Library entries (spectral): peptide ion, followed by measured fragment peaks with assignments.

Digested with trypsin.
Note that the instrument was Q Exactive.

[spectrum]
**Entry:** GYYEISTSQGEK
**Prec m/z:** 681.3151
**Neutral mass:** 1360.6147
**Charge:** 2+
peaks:
100.748	1
101.071	7 "Imm-Q"
102.055	2 "Imm-E"
105.066	2
110.072	2
113.736	1
120.081	2
126.055	2
129.103	6 "y(1)-H2O"
130.086	4 "y(1)-NH3"
136.076	100 "Imm-Y"
138.482	1
147.113	6 "y(1)"
173.129	11
175.119	3
182.129	9
183.113	10
185.092	1
187.071	2 "internal GE"
193.097	29 "a(2)"
200.139	19
204.671	3
204.678	15
204.682	2
204.686	2
210.025	2
210.124	3
211.108	1
215.140	1
216.098	5 "internal SQ"
221.092	13 "b(2)"
228.135	7
258.144	1 "y(2)-H2O"
265.118	10 "internal YE-CO"
273.119	3 "internal SQG"
293.113	22 "internal YE"
297.156	4
315.166	2 "y(3)-H2O"
333.177	7 "y(3)"
339.134	2
347.204	2
384.155	11 "b(3)"
425.214	2
446.273	2
461.235	2 "y(4)"
483.220	7
485.203	1 "a(4)"
513.198	5 "b(4)"
536.145	1
548.268	6 "y(5)"
598.286	1
617.341	2
631.352	13
649.316	7 "y(6)"
718.336	2 "y(7)-H2O"
730.420	7
736.348	34 "y(7)"
849.432	24 "y(8)"
861.462	2
918.484	12
960.462	4 "y(9)-H2O"
978.474	13 "y(9)"
1133.573	14
1141.534	2 "y(10)"
How sure: very strong

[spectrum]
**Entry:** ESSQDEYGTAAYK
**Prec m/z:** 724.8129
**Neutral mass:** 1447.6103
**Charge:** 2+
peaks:
100.759	7
101.072	18 "Imm-Q"
102.056	24 "a(1)"
105.066	27
113.747	4
113.749	4
126.055	16
129.103	24 "y(1)-H2O"
129.421	5
130.087	22 "y(1)-NH3"
136.076	34 "Imm-Y"
147.113	42 "y(1)"
148.570	6
171.077	25
172.305	4
181.061	23
189.087	17 "a(2)"
198.088	22 "internal SQ-H2O"
199.072	45 "b(2)-H2O"
204.151	34
204.157	19
204.161	14
204.165	4
204.169	4
216.098	48 "internal SQ"
217.082	17 "b(2)"
227.067	4 "internal DE-H2O"
240.098	11
244.093	12 "internal QD"
245.077	5 "internal DE"
250.082	5
267.109	13
268.093	22
285.120	20 "internal SSQ-H2O"
286.104	17 "b(3)-H2O"
301.151	12 "internal GTAA"
303.130	28 "internal SSQ"
304.114	4 "b(3)"
304.342	14
310.176	51 "y(2)"
313.114	5 "internal SQD-H2O"
314.098	23
331.125	20 "internal SQD"
373.135	4 "internal QDE"
378.141	13
381.213	33 "y(3)"
386.167	4
396.152	5
414.162	6 "b(4)-H2O"
436.220	5
452.251	38 "y(4)"
460.168	4 "internal SQDE"
476.141	11
512.163	5
529.189	23 "b(5)-H2O"
553.299	12 "y(5)"
610.320	100 "y(6)"
690.270	4
773.384	63 "y(7)"
884.413	6 "y(8)-H2O"
902.427	27 "y(8)"
1017.453	80 "y(9)"
1128.482	6 "y(10)-NH3"
1232.542	12 "y(11)"
How sure: very strong

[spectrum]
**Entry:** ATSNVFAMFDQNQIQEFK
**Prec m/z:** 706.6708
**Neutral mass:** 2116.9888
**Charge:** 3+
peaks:
147.113	100 "y(1)"
155.082	14 "b(2)-H2O"
159.092	17
173.092	34 "b(2)"
184.072	14 "internal SN-H2O"
186.124	13 "internal NV-CO"
187.145	14
191.118	34 "internal FA-CO"
201.123	16
202.082	59 "internal SN"
214.119	12 "internal NV"
217.134	11
219.113	17 "internal FA"
226.082	28
233.165	10
240.099	13 "internal QE-H2O"
242.114	12 "b(3)-H2O"
242.150	30 "internal QI"
243.109	37 "internal QN"
243.134	9
244.093	28 "internal DQ"
251.121	26 "internal MF-CO"
258.109	28 "internal QE"
263.102	14 "internal FD"
269.857	8
276.171	12 "y(2)-H2O"
279.117	10 "internal MF"
294.181	98 "y(2)"
301.151	33 "internal SNV"
304.343	21
318.181	9 "internal VFA"
354.141	12
356.157	9 "b(4)-H2O"
371.192	12 "internal IQE"
374.167	10 "b(4)"
391.161	10 "internal FDQ"
394.144	12 "internal MFD"
405.177	15 "internal QEF"
405.214	53 "y(3)-H2O"
423.224	43 "y(3)"
428.213	14
439.230	11
445.241	10 "a(5)"
455.225	10 "b(5)-H2O"
456.209	13 "b(5)-NH3"
467.225	11
473.236	47 "b(5)"
519.256	13
533.272	33 "y(4)-H2O"
534.256	37 "y(4)-NH3"
547.483	9
551.282	58 "y(4)"
585.267	9
656.304	12
664.367	54 "y(5)"
775.397	11 "y(6)-NH3"
792.426	9 "y(6)"
906.468	38 "y(7)"
1017.503	9 "y(8)-NH3"
1034.514	9
1149.555	14 "y(9)"
1296.615	11 "y(10)"
1864.583	11
1908.189	10
How sure: very strong